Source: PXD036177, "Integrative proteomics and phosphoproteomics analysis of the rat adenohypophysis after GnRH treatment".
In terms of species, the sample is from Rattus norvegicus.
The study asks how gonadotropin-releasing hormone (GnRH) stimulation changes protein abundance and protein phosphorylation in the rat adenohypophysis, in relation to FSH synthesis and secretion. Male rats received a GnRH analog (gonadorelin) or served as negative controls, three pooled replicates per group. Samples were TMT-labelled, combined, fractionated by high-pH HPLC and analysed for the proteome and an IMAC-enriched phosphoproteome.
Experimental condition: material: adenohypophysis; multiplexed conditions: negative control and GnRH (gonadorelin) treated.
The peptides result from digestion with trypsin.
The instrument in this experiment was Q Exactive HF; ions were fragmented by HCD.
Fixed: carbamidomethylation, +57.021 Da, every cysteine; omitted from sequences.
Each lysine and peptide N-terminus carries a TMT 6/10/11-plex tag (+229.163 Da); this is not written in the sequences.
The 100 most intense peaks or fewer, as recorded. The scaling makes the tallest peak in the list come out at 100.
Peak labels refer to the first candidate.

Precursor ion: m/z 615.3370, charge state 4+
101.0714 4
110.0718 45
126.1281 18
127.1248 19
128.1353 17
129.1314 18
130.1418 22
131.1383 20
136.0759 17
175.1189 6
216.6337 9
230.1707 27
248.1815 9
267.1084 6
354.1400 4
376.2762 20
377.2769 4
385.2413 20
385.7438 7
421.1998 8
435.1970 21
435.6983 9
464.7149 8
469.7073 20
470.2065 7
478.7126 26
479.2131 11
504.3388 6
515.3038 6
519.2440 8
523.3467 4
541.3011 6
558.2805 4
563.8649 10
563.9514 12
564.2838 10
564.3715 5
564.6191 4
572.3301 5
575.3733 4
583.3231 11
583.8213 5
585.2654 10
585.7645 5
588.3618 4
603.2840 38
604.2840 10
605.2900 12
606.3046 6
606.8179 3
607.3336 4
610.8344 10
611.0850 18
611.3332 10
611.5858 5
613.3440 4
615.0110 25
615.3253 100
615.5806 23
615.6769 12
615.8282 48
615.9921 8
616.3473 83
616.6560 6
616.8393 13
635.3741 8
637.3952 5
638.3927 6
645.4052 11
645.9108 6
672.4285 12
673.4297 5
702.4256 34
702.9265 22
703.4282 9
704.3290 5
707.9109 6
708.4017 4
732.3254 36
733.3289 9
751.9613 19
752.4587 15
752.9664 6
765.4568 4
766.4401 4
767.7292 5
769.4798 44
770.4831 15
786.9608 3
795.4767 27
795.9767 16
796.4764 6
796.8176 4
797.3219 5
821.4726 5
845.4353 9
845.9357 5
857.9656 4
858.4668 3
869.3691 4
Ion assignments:
376.2762 y1 +K
504.3388 y2 +Q
575.3733 y3 +A
672.4285 y4 +P
769.4798 y5 +P
385.2413 y5²⁺
563.8649 y6²⁺ +K
645.4052 y7²⁺ +Y
702.4256 y8²⁺ +N
751.9613 y9²⁺ +V
795.4767 y10²⁺ +S
603.2840 b3 +EED
732.3254 b4 +E
869.3691 b5 +H
435.1970 b5²⁺
478.7126 b6²⁺ +S
585.2654 b8²⁺ +VN
845.4353 b10²⁺ +YK
563.9514 b10³⁺
786.9608 y10-NH3²⁺
469.7073 b6-H2O²⁺
519.2440 b7-H2O²⁺
704.3290 a4
610.8344 parent-H2O⁴⁺
611.0850 parent-NH3⁴⁺
267.1084 internal EH
354.1400 internal EHS
635.3741 internal NYK
101.0714 imm(Q)
110.0718 imm(H)
136.0759 imm(Y)
230.1707 cleaved tag
126.1281 tag reporter
127.1248 tag reporter
128.1353 tag reporter
129.1314 tag reporter
130.1418 tag reporter
131.1383 tag reporter
377.2769 y1 iso1
385.7438 y5²⁺ iso1
435.6983 b5²⁺ iso1
470.2065 b6-H2O²⁺ iso1
479.2131 b6²⁺ iso1
564.2838 b10³⁺ iso1
564.3715 y6²⁺ iso1
564.6191 b10³⁺ iso2
585.7645 b8²⁺ iso1
604.2840 b3 iso1
611.3332 parent-NH3⁴⁺ iso1
611.5858 parent-NH3⁴⁺ iso2
645.9108 y7²⁺ iso1
673.4297 y4 iso1
702.9265 y8²⁺ iso1
703.4282 y8²⁺ iso2
733.3289 b4 iso1
752.4587 y9²⁺ iso1
752.9664 y9²⁺ iso2
770.4831 y5 iso1
795.9767 y10²⁺ iso1
796.4764 y10²⁺ iso2
845.9357 b10²⁺ iso1
Best match: EEDEHSVNYKPPAQK - 99%
Calculated monoisotopic mass: 2457.3108 Da | Share of listed intensity explained: 64% | Backbone bonds with an ion: 12 of 14 | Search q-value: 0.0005 | Taxon: Rattus norvegicus | Measured neutral mass: 2457.319 Da | Cleavage: one end was not made by the enzyme